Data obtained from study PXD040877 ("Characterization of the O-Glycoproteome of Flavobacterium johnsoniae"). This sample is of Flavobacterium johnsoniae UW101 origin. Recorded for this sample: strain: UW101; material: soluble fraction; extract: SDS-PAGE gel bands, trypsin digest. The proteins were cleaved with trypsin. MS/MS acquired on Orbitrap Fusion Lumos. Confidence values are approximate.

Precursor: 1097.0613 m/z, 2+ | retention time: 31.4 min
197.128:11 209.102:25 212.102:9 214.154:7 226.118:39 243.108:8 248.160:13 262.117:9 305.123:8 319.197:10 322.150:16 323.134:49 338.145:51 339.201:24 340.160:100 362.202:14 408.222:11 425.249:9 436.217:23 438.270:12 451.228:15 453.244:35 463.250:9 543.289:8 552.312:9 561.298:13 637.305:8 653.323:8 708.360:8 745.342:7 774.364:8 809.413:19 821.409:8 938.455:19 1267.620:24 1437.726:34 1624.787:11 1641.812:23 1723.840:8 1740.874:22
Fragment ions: b_2 (212.102), int PQ (226.118), int NQ (243.108), y_2 (248.160), int FN (262.117), y_3 (319.197), b_3-H2O (322.150), b_3-NH3 (323.134), int PQI (339.201), b_3 (340.160), a_4 (425.249), b_4-NH3 (436.217), int PQIV (438.270), b_4 (453.244), y_5-H2O (543.289), b_5 (552.312), y_5 (561.298), y_6 (708.360), y_7 (809.413), y_15 2+ (821.409), y_8 (938.455), y_11 (1267.620), y_13 (1437.726), y_15-NH3 (1624.787), y_15 (1641.812), y_16 (1740.874)
Peptide call: NPQIVGFGISNKETFNQATK
P(correct): 99%
Molecular formula: C97H153N27O31; Intensity explained: 75%; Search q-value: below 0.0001; From protein: Tryptophan synthase alpha chain (trpA, A5FA76); Location: 203-222; Protein's organism: Flavobacterium johnsoniae; Residues the ladder does not order: N1-P2, G6-F7, G8-I9, S10-K12, N16-Q17, T19-K20